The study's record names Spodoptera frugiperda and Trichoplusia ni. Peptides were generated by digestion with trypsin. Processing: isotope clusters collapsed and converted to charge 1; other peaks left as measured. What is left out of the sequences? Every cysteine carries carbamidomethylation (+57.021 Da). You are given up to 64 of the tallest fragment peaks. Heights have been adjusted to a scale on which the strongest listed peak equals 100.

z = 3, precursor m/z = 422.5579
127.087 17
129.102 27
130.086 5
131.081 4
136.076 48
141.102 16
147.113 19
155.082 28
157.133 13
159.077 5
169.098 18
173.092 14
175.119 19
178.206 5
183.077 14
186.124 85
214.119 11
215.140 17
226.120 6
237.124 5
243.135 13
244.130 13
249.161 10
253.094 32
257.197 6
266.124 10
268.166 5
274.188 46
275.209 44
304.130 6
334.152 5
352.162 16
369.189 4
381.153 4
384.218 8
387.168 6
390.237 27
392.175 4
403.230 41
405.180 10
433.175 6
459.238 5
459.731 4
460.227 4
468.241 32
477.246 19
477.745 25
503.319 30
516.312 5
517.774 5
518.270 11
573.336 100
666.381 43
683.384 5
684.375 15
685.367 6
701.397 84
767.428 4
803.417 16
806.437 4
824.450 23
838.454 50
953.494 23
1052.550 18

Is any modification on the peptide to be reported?
No reportable modification.

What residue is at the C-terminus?
Arginine, symbol R.

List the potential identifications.
NVVDHQGIEVR (0.99)

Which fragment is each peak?
y1 (175.119), y2 (274.188), y3 (403.230), y4 (516.312), y5 (573.336), y6 (701.397), y7 (838.454), y8²⁺ (477.246), y9 (1052.550), b2 (214.119), y6-H2O (683.384), y8-H2O²⁺ (468.241), y9-H2O²⁺ (517.774), y9-NH3²⁺ (518.270), a2 (186.124), internal IE-CO (215.140), internal IE (243.135), internal DH (253.094), internal HQ (266.124), internal VDH (352.162), internal DHQ (381.153)

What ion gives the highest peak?
The peak at m/z 573.336 is the ion y5, which here means the last 5 residues (GIEVR), charge 1+.

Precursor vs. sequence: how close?
The calculated m/z is 422.5581, so the error is -0.4 ppm.

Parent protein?
Large ribosomal subunit protein bL19m (LOC113499341, A0A7E5W518, Trichoplusia ni), residues 142 to 152.